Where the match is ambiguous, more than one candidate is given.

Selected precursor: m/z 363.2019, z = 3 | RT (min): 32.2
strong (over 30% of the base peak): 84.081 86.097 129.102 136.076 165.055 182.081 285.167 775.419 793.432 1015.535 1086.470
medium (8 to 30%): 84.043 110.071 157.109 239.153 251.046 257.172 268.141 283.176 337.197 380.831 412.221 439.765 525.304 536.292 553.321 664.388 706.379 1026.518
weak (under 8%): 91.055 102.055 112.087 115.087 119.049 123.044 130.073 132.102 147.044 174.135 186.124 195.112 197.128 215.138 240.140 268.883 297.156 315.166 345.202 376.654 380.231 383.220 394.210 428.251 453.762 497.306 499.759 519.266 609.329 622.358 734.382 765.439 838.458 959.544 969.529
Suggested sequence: RQPPGKEIY (prob. 99%)
Molecular formula: C49H78N14O14
Calculated monoisotopic mass: 1086.5822 Da
Intensity explained: 58%
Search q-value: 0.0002
Identified fragments:
| m/z | ion |
|---|---|
| 84.043 | immonium E-18 |
| 84.081 | immonium K-17 |
| 86.097 | immonium L/I |
| 102.055 | immonium E |
| 112.087 | immonium R-17 |
| 136.076 | immonium Y |
| 182.081 | y1 |
| 186.124 | internal GK |
| 195.112 | internal PP |
| 240.140 | b4^2+ |
| 257.172 | a2 |
| 268.141 | b2-17 |
| 283.176 | internal PGK |
| 285.167 | b2 |
| 297.156 | internal GKE-18 |
| 315.166 | internal GKE |
| 380.231 | internal PPGK |
| 412.221 | internal PGKE |
| 428.251 | internal GKEI |
| 453.762 | b8^2+ |
| 519.266 | b5-17 |
| 525.304 | internal PGKEI |
| 536.292 | b5 |
| 609.329 | y5 |
| 622.358 | internal PPGKEI |
| 664.388 | b6 |
| 706.379 | y6 |
| 765.439 | a7 |
| 775.419 | b7-18 |
| 793.432 | b7 |

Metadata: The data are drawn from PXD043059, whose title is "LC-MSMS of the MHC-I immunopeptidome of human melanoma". Derived from Homo sapiens. Sample conditions: extract: MHC class I immunoprecipitated peptides. The spectra come from peptides that were not subjected to protease digestion. The experiment used orbitrap as its mass spectrometer.